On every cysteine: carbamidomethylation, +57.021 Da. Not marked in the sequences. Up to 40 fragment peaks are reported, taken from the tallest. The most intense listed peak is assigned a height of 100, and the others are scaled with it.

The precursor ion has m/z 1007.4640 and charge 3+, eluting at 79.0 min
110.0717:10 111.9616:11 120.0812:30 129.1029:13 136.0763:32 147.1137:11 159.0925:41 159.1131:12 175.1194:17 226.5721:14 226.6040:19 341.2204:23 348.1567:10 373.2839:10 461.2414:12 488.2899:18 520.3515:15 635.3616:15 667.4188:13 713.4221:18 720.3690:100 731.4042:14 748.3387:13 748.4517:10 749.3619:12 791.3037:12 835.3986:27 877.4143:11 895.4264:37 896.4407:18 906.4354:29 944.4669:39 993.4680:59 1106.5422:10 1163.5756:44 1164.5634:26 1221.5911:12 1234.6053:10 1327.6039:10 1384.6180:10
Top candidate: PSYLTGEFPGDYGWDTAGLSADPETFAR
Confidence: almost certain, 99%
Mass error: +6.3 ppm | Specificity: one end was not made by the enzyme | Order not shown by the fragments: P1-Y3, T5-F8, P9-Y12, W14-T16, P23-A27
Peak identities:
110.0717 10 ?
111.9616 11 ?
120.0812 30 imm F
129.1029 13 ?
136.0763 32 imm Y
147.1137 11 ?
159.0925 41 imm W
159.1131 12 ?
175.1194 17 y1
226.5721 14 ?
226.6040 19 ?
341.2204 23 ?
348.1567 10 b3
373.2839 10 ?
461.2414 12 b4
488.2899 18 ?
520.3515 15 ?
635.3616 15 ?
667.4188 13 ?
713.4221 18 ?
720.3690 100 y6
731.4042 14 ?
748.3387 13 ?
748.4517 10 ?
749.3619 12 ?
791.3037 12 ?
835.3986 27 y7
877.4143 11 b8-18
895.4264 37 b8
896.4407 18 ?
906.4354 29 y8
944.4669 39 ?
993.4680 59 y9
1106.5422 10 y10
1163.5756 44 y11
1164.5634 26 ?
1221.5911 12 ?
1234.6053 10 y12
1327.6039 10 b12
1384.6180 10 b13

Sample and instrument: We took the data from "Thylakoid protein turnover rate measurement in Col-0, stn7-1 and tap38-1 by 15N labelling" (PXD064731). The sample derives from Arabidopsis thaliana. Recorded for this sample: strain: Col-0; genotype: wild type; treatment: 15N metabolic labelling. Proteins were cut into peptides with trypsin. How were the spectra acquired? On Orbitrap Exploris 240, using HCD.